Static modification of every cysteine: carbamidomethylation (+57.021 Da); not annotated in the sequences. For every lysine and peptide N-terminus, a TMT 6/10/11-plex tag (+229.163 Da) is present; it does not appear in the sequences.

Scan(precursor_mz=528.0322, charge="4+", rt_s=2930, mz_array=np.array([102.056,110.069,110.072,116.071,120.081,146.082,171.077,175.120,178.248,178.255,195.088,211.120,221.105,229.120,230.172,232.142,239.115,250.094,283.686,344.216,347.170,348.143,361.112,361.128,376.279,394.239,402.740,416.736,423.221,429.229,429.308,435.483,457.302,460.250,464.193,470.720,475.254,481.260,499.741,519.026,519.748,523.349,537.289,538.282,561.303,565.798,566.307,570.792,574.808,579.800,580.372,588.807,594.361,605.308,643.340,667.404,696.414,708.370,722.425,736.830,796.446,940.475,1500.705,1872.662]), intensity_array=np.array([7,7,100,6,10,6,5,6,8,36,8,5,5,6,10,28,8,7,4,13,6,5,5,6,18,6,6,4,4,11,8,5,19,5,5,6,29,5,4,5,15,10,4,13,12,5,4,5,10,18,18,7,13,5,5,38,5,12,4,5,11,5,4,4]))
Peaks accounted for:
102.056	imm E
110.072	imm H
120.081	imm F
211.120	internal-HT-CO
221.105	internal-HT-H2O
230.172	tag ion
239.115	internal-HT
344.216	b1
376.279	y1
416.736	b5^2+
429.308	a2
457.302	b2
481.260	b6^2+
523.349	y2
537.289	y8-H2O^2+
538.282	b8^2+
565.798	y9-H2O^2+
574.808	y9^2+
579.800	b9-H2O^2+
580.372	y3
588.807	b9^2+
594.361	b3
667.404	y4
796.446	y5
Best match: NIHTHEGGTHESGFK (near certain)
Elemental formula: C86[13C]8H143N25[15N]2O28
Mass error: +9.1 ppm
Matched intensity: 53%
Cleavages seen: 12 of 14
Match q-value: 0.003
Stretches of unproven order: T4-H5

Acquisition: organism=Desulfitobacterium hafniense DCB-2. Recorded for this sample: strain: DCB-2; material: cells; extract: OFF-Gel peptide fraction; fraction: 08. Proteolytic enzyme: trypsin. Instrument = Orbitrap Fusion Lumos; fragmentation = HCD.